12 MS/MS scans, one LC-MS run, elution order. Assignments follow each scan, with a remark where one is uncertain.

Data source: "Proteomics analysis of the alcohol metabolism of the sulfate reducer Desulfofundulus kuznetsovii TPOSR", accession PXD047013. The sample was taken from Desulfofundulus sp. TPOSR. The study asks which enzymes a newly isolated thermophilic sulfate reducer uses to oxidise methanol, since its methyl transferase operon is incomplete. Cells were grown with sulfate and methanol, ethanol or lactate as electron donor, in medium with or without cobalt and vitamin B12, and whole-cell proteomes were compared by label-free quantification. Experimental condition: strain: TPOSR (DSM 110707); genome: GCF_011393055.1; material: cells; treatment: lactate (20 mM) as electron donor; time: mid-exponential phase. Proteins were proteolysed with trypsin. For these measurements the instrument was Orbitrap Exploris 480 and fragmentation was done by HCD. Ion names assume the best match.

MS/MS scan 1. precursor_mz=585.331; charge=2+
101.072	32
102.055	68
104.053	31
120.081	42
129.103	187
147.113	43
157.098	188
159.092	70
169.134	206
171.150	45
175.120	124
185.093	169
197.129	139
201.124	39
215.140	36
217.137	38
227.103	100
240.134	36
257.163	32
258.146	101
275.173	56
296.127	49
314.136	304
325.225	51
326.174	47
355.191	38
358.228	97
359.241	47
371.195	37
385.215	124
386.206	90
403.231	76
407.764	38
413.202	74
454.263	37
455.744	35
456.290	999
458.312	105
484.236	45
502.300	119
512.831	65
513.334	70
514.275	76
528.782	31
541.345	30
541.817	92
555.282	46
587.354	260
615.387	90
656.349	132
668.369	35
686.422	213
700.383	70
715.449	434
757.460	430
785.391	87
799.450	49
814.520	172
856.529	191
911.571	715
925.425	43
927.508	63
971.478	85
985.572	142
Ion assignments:
- y7+, 757.46
- b3+, 314.14
- y6+, 686.42
- y8+, 856.53
- a2+, 157.10
- y1-H2O+, 129.10
- b2+, 185.09
- y9+, 985.57
- y4+, 502.30
- y2-NH3+, 258.15
- y10++, 541.82
- y3-NH3+, 386.21
- y5+, 615.39
- y3+, 403.23
- b4+, 413.20
- imm. E, 102.06
- y2+, 275.17
- b3-H2O+, 296.13
- internal PEV, 326.17
- b6+, 555.28
- y1+, 147.11
- internal EVAA, 371.20
- b7+, 668.37
- y2-H2O+, 257.16
- imm. Q, 101.07
Proposed peptide: SPEVAALVQQK - 0.99

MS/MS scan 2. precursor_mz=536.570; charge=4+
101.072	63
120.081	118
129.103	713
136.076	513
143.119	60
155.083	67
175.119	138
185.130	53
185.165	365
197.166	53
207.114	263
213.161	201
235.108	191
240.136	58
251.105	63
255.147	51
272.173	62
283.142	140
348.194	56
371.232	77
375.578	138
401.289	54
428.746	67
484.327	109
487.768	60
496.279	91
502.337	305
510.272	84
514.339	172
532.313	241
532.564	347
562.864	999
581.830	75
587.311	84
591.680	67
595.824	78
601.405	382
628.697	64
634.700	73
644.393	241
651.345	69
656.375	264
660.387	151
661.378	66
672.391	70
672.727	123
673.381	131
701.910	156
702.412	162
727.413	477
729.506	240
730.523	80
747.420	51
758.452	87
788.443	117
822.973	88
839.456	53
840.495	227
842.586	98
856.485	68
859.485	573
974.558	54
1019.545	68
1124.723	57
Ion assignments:
- y10++, 562.86
- imm. Y, 136.08
- y5+, 601.41
- prec-NH3++++ iso1, 532.56
- y4+, 502.34
- prec-NH3++++, 532.31
- y11++, 644.39
- y6+, 729.51
- y9++, 514.34
- y12++ iso1, 702.41
- y12++, 701.91
- internal PGQ, 283.14
- y10+++, 375.58
- y1+, 175.12
- y17+++ iso1, 672.73
- y4-H2O+, 484.33
- y7+, 842.59
- y14++, 822.97
- y13++, 758.45
- b10++, 587.31
- b8++, 510.27
- b3+, 371.23
- y16+++, 634.70
- y17+++, 672.39
- b11++, 651.35
- b8+, 1019.55
- b7+, 856.49
- y15+++, 591.68
- b7++, 428.75
- internal PG, 155.08
- imm. Q, 101.07
- y10+, 1124.72
- y3+, 401.29
- b7-NH3+, 839.46
Proposed peptide: KIEKELDYPGQIKVTIIR - 0.99

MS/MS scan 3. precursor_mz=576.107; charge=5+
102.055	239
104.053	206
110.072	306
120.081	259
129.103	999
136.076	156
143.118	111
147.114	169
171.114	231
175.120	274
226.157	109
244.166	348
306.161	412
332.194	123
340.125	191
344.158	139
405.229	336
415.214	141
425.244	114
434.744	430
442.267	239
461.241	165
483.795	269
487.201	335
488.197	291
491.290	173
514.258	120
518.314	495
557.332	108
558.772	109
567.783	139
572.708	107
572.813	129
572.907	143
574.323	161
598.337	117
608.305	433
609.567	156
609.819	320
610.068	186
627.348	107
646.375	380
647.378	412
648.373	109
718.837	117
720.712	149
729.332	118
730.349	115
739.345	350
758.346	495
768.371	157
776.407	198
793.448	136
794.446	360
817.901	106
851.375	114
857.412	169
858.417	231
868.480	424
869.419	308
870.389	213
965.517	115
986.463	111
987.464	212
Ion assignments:
- y1-H2O+, 129.10
- y2+, 244.17
- imm. H, 110.07
- imm. E, 102.06
- b4+, 442.27
- imm. M, 104.05
- y1+, 147.11
- y6+, 574.32
- y14++, 768.37
- imm. Y, 136.08
- prec-NH3^5 iso1, 572.91
- y13++, 718.84
- b4-NH3+, 425.24
- y2-H2O+, 226.16
- prec-NH3^5, 572.71
- y15++, 817.90
Proposed peptide: KVVDPAKIDYLVVNHVEMDHSGSVPK - 0.90

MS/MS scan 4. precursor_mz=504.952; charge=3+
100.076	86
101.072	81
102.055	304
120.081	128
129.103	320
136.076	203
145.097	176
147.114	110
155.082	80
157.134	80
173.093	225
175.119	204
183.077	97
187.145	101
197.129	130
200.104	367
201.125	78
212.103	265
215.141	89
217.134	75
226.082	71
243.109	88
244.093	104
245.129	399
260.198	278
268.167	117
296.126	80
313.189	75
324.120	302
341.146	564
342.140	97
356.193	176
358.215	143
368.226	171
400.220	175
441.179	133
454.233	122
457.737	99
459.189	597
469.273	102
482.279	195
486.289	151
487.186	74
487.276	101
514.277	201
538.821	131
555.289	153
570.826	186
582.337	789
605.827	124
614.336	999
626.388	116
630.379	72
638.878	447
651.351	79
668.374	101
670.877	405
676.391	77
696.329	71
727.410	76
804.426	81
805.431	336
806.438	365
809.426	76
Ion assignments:
- y10++, 614.34
- y10-CH4SO++, 582.34
- y11-CH4SO++, 638.88
- y11++, 670.88
- b2+, 173.09
- y1+, 175.12
- y8++, 514.28
- y8-CH4SO++, 482.28
- y9++, 570.83
- a2+, 145.10
- y6++, 400.22
- y6-CH4SO++, 368.23
- b5+, 486.29
- y9-CH4SO++, 538.82
- y10-NH3++, 605.83
- b3-H2O+, 268.17
- y7++, 457.74
- b2-H2O+, 155.08
Proposed peptide: ATISLLDM(+15.99)IAHRR - 0.99

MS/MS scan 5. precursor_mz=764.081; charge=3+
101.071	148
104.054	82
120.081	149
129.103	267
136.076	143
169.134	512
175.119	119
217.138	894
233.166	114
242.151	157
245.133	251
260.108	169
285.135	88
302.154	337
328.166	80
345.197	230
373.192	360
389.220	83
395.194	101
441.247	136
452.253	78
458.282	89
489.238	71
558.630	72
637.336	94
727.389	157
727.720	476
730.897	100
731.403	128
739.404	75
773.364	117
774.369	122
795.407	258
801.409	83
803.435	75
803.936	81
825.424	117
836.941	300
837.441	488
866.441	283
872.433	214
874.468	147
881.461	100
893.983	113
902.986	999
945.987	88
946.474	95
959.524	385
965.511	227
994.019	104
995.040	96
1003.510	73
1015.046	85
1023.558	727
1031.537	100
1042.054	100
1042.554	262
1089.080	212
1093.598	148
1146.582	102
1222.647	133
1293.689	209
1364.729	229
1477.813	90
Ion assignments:
- y19++, 902.99
- a2+, 217.14
- y22++, 1023.56
- y20++, 959.52
- b4+, 373.19
- b3+, 302.15
- y9+, 866.44
- y1-H2O+, 129.10
- y8+, 795.41
- b2+, 245.13
- a4+, 345.20
- y14+, 1364.73
- y10+, 965.51
- y23++, 1089.08
- y13+, 1293.69
- internal MGA, 260.11
- internal QL, 242.15
- imm. F, 120.08
- y11+, 1093.60
- imm. Q, 101.07
- y18++, 874.47
- y12+, 1222.65
- y15-NH3++ iso1, 731.40
- y19-H2O++, 893.98
- y15-NH3++, 730.90
- y21++, 995.04
- y6+, 637.34
- y15+, 1477.81
- y22-NH3++, 1015.05
- imm. M, 104.05
- y16++ iso1, 803.94
- internal GAAQ, 328.17
- y4+, 452.25
- y15++, 739.40
- y16++, 803.44
Proposed peptide: IMGAIGAAQLAAEKVAGTGQTGFK - 0.99

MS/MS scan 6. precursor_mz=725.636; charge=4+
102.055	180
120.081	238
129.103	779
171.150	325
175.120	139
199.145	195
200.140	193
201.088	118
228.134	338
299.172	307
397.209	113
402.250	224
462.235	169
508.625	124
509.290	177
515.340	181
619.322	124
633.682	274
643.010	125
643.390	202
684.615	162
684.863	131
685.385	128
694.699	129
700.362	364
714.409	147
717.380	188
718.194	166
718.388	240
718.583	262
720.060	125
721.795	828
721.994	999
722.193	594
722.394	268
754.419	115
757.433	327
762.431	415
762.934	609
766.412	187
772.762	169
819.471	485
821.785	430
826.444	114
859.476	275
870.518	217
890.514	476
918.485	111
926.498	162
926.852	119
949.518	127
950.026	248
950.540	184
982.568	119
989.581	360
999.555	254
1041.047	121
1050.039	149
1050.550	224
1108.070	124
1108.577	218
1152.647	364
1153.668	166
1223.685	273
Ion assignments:
- y1-H2O+, 129.10
- a2+, 171.15
- imm. F, 120.08
- y19-H2O++, 1050.55
- y20++ iso1, 1108.58
- b2+, 199.15
- y14++, 766.41
- imm. E, 102.06
- b12++, 684.86
- b6+, 685.39
- y20++, 1108.07
- y9+, 982.57
- b25+++, 918.49
Proposed peptide: VVTEKQPSEEQLAEMAFAMAVVKHVK - 0.60; alternatively another sequence or form - 0.40

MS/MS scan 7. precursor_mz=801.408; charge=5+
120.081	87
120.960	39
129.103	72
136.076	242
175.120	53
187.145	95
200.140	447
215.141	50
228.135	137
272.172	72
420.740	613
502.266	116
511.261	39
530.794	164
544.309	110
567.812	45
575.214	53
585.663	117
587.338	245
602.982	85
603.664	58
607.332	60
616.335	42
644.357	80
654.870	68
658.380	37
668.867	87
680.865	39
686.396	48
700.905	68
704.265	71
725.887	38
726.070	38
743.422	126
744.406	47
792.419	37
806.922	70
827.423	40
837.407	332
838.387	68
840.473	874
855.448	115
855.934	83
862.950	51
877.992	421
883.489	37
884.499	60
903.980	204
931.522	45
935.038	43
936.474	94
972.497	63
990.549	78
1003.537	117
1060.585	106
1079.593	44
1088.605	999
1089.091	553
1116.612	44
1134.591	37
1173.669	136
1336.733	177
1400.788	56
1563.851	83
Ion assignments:
- y22+++, 837.41
- imm. Y, 136.08
- y15++, 903.98
- y14++, 855.45
- a2+, 187.15
- imm. F, 120.08
- y15+++, 602.98
- y2+, 272.17
- y13++, 806.92
- b11-H2O++, 607.33
- b8+, 884.50
- y1+, 175.12
- b2+, 215.14
- b11++, 616.34
Proposed peptide: TIGQKLQDLFSYVPGASM(+15.99)DEPPPLTTYKEHELEPR - 0.90
Probable second peptide in the scan: NIPVGTLVHNLELYPGGGGQLVR, charge 3, m/z 801.78; its peaks: b2+ 228.14, y7+ 686.40, y8+ 743.42, y9+ 840.47, y10+ 1003.54, b13+ 1400.79, b14+ 1563.85

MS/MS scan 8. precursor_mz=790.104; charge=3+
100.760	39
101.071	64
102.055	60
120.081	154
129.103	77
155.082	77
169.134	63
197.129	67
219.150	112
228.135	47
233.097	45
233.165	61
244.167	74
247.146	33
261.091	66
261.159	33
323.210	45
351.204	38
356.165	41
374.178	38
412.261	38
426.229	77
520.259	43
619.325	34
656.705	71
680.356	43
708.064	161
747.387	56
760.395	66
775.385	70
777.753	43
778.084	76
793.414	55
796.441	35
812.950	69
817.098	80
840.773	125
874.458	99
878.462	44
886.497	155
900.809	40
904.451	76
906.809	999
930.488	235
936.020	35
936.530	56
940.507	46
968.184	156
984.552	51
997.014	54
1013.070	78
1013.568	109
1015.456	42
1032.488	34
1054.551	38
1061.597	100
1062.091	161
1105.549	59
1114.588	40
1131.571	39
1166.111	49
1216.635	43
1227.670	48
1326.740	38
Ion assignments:
- y20++ iso1, 1062.09
- y20+++, 708.06
- y16++, 886.50
- imm. F, 120.08
- a2+, 219.15
- y19++ iso1, 1013.57
- y20++, 1061.60
- y19++, 1013.07
- y1-H2O+, 129.10
- y2+, 244.17
- y15++, 812.95
- imm. E, 102.06
- y17++ iso1, 936.53
- y18++, 984.55
- y11+, 1227.67
- y10+, 1114.59
- b20-NH3++, 1054.55
- y12+, 1326.74
- y17++, 936.02
- b2+, 247.15
Proposed peptide: FVPGPVFANIVLADEINRATPK - 0.90

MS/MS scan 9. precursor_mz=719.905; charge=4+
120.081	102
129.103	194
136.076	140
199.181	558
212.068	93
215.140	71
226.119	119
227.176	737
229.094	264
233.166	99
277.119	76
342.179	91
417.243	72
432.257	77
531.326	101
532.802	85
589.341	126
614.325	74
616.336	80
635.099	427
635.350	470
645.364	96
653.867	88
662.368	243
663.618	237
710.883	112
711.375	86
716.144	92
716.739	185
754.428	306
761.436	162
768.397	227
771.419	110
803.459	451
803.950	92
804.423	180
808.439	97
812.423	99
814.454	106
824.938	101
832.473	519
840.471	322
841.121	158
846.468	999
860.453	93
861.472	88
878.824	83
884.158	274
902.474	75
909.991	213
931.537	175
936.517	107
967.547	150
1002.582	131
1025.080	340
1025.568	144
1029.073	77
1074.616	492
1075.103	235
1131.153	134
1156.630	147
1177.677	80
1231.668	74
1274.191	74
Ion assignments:
- y22+++, 846.47
- b2+, 227.18
- a2+, 199.18
- y7+, 832.47
- y22++++ iso1, 635.35
- y22++++, 635.10
- y23+++, 884.16
- y5+, 662.37
- y8+, 931.54
- y6+, 761.44
- y20++, 1156.63
- y9+, 1002.58
- y20+++, 771.42
- y7-H2O+, 814.45
- y4+, 531.33
- y11++, 616.34
- y3+, 432.26
- y11+, 1231.67
Proposed peptide: LILPQQQVIRDVLENDAVAVMVKER - 0.90

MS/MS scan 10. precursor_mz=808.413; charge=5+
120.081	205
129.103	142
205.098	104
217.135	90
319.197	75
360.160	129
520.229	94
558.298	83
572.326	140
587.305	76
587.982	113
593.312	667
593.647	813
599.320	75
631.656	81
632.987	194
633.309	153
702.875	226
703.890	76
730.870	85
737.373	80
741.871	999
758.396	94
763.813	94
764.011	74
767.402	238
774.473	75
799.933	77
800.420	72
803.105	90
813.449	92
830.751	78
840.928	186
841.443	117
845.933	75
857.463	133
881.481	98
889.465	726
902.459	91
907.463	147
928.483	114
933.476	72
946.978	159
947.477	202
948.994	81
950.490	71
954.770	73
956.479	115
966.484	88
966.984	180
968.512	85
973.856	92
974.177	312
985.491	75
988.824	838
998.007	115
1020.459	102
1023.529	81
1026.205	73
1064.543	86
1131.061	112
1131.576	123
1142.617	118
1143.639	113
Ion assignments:
- y16+++ iso1, 593.65
- y16++, 889.47
- y16+++, 593.31
- y14++, 767.40
- y13++, 702.88
- imm. F, 120.08
- y17++ iso1, 947.48
- y15++, 840.93
- b18++ iso1, 966.98
- y17++, 946.98
- b6+, 633.31
- y1-H2O+, 129.10
- y16-CH4SO++, 857.46
- b21++, 1131.06
- b2+, 205.10
- b10+, 1020.46
- y14-H2O++, 758.40
- b5+, 520.23
- y26+++, 973.86
- y24+++, 902.46
- b18++, 966.48
- b20-H2O++, 1064.54
- y17+++, 631.66
- y7+, 774.47
- y3+, 319.20
Proposed peptide: FGSPMITNDGVTIAREIELTDPFENM(+15.99)GAQLVKEVATK - 0.90

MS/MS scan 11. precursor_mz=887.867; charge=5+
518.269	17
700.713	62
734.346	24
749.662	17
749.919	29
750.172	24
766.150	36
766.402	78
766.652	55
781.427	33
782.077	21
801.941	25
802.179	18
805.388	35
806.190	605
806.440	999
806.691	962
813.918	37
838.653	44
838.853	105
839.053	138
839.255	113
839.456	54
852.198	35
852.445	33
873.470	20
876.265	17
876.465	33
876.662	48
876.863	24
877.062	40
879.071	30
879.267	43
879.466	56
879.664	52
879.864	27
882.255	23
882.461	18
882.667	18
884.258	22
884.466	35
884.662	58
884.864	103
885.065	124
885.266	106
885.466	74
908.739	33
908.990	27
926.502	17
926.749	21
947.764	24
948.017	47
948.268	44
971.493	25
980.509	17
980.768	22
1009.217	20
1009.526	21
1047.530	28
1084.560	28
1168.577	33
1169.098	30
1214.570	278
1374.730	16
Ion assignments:
- b11+, 1214.57
- y38^5 iso2, 839.05
- prec-NH3^5 iso3, 885.07
- y38^5 iso3, 839.26
- y38^5 iso1, 838.85
- prec-NH3^5 iso2, 884.86
- y19+++, 700.71
- prec-NH3^5 iso1, 884.66
- y38^5, 838.65
- prec-NH3^5, 884.47
- y8+, 805.39
- y21+++, 781.43
- b19++, 1047.53
- y7+, 734.35
- prec-H2O^5, 884.26
- y5+, 518.27
- y13+, 1374.73
Proposed peptide: MDMNRPLAAVDPEIARAIELELGRQRDTLELIASENAASR - 0.60; alternatively another sequence or form - 0.40

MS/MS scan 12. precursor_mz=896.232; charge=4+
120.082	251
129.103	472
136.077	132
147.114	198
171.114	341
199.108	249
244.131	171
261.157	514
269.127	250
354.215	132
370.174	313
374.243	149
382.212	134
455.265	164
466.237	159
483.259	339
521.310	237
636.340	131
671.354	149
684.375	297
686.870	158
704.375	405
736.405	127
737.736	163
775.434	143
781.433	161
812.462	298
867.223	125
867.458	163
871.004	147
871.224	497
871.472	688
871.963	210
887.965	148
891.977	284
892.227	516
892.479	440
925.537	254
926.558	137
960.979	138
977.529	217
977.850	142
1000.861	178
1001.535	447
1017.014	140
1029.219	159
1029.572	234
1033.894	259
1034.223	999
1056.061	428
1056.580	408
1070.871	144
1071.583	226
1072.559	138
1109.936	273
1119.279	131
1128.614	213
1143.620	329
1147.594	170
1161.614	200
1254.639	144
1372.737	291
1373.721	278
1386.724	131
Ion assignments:
- prec-NH3++++ iso1, 892.23
- y2+, 261.16
- y1-H2O+, 129.10
- prec-NH3++++ iso2, 892.48
- b20++, 1056.06
- y8+, 1056.58
- b20+++, 704.38
- a2+, 171.11
- b5+, 483.26
- y9+, 1143.62
- b4+, 370.17
- y6+, 812.46
- y5+, 684.38
- y11+, 1372.74
- prec-NH3++++, 891.98
- y27+++, 1033.89
- imm. F, 120.08
- internal PGN, 269.13
- b2+, 199.11
- y4+, 521.31
- y28+++, 1071.58
- y30+++, 1128.61
- y1+, 147.11
- y26+++, 1000.86
- y2-NH3+, 244.13
- b22-NH3++, 1147.59
- a5+, 455.27
- y14++, 867.46
- b5-NH3+, 466.24
- y11++, 686.87
- y3+, 374.24
- y10-NH3+, 1254.64
- b15++, 775.43
- y17++, 1017.01
- internal PGNI, 382.21
- imm. Y, 136.08
- y10++, 636.34
- y12++, 736.41
Proposed peptide: TPGNIVAIRPMKDGVIADFDVTQSMIKYFINK - 0.99